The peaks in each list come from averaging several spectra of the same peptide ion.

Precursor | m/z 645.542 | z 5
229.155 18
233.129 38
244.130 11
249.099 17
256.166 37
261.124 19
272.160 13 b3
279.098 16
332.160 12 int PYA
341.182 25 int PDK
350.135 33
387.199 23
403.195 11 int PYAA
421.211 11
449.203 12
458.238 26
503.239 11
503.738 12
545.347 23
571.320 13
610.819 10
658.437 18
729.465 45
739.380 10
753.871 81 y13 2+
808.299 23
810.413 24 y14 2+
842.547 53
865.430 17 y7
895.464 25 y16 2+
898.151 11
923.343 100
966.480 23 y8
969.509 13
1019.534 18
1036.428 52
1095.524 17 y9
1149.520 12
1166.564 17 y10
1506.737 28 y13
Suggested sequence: SAIPYAADGKLVTFGIIPDKAETGYGYIHR
Match probability: 90%
Also possible: none found
Modified residues: none | Formula: C149H227N37O43 | Matched intensity: 30% | Residues the ladder does not order: S1-I3, P4-F14, G15-I16, P18-K20, G24-R30

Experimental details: Sample source (organism): Escherichia coli. The experiment used HCD for fragmentation.